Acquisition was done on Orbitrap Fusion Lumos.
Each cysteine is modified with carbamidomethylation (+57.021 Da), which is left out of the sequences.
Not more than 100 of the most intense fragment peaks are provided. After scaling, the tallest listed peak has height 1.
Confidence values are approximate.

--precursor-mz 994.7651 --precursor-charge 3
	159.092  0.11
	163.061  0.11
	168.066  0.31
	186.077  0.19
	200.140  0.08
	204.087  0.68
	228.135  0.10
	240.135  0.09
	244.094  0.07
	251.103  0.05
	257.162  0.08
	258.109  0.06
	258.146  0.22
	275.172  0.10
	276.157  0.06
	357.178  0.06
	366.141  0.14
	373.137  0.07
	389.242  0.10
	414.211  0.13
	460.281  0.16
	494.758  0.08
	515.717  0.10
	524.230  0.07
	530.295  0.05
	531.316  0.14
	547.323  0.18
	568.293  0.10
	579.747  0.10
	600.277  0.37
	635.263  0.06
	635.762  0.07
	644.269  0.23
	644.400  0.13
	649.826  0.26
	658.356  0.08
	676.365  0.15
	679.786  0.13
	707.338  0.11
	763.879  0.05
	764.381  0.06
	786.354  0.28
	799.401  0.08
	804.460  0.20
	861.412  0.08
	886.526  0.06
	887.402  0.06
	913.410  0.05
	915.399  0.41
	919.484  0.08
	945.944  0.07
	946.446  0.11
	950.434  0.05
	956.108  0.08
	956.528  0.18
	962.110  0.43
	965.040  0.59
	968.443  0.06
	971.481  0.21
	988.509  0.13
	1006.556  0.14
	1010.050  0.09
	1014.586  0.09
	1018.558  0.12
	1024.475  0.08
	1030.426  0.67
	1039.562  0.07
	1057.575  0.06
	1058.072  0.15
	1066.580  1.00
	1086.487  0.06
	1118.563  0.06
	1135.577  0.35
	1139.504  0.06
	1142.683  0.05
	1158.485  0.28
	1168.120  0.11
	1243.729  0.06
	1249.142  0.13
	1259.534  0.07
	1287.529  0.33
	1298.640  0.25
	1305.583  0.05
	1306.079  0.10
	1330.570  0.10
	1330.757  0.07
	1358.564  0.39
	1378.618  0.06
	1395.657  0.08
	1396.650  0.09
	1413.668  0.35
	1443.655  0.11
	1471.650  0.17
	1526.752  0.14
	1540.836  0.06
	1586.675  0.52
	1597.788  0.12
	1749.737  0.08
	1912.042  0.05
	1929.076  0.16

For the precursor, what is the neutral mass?
2981.273 Da [(m/z − 1.00728) × 3].

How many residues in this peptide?
Its length is 25 residues.

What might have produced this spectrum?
{"GRAEGEWEDQEALDYFS[+79.9663]DKESGKQK": "99%"}

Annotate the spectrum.
275.172: y2
547.323: y5
676.365: y6
804.460: y7
919.484: y8
1086.487: y9
414.211: b4
600.277: b6
786.354: b7
915.399: b8
1030.426: b9
515.717: b9++
1158.485: b10
579.747: b10++
1287.529: b11
644.269: b11++
1358.564: b12
679.786: b12++
1471.650: b13
1586.675: b14
1749.737: b15
257.162: y2-H2O
258.146: y2-NH3
530.295: y5-NH3
658.356: y6-H2O
988.509: y9-H3PO4
494.758: y9-H3PO4++
1135.577: y10-H3PO4
568.293: y10-H3PO4++
1298.640: y11-H3PO4
1378.618: y11-H2O
649.826: y11-H3PO4++
1413.668: y12-H3PO4
707.338: y12-H3PO4++
1526.752: y13-H3PO4
763.879: y13-H3PO4++
1597.788: y14-H3PO4
799.401: y14-H3PO4++
635.263: b11-H2O++
1305.583: b23-H3PO4++
887.402: a8
1259.534: a11
1330.570: a12
1443.655: a13
962.110: p-H3PO4+++
244.094: DQ internal
258.109: QE internal
373.137: EDQ internal
159.092: immonium W
635.762: b11-H2O++ isotope
764.381: y13-H3PO4++ isotope
1306.079: b23-H3PO4++ isotope

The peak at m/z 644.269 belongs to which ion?
That peak, m/z 644.269, is b11++: the first 11 residues (GRAEGEWEDQE), charge 2+.

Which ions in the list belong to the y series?
y2, y5, y6, y7, y8 and y9.